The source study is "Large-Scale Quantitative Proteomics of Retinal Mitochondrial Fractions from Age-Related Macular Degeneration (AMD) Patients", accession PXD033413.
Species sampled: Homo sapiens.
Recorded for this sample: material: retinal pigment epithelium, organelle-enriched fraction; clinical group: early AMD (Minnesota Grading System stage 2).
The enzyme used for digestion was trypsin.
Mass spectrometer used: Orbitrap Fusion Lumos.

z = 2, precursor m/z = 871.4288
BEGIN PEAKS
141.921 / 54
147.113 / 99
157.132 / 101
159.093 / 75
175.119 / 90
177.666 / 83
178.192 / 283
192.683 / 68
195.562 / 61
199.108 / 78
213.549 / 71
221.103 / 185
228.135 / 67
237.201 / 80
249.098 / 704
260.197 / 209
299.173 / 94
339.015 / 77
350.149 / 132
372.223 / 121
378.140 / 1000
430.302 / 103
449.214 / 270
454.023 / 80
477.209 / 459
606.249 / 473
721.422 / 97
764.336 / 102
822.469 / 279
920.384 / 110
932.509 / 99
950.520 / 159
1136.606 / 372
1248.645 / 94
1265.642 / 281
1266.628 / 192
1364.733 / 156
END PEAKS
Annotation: 147.11 -> y1; 159.09 -> imm(W); 221.10 -> a2; 249.10 -> b2; 260.20 -> y2; 299.17 -> QGI internal; 350.15 -> a3; 378.14 -> b3; 430.30 -> y4; 449.21 -> a4; 477.21 -> b4; 606.25 -> b5; 721.42 -> y6; 822.47 -> y7; 920.38 -> b7; 932.51 -> y8-H2O; 950.52 -> y8; 1136.61 -> y9; 1265.64 -> y10; 1364.73 -> y11
Candidates, best first:
#1 [-17.0265]-QHEVEWQTYQGILK, 0.99
PTMs: cyclisation to pyroglutamate on the N-terminus
Elemental formula: C80H116N20O24
Share of listed intensity explained: 76%
Bond coverage: 10 of 13
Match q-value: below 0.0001
Protein's organism: Homo sapiens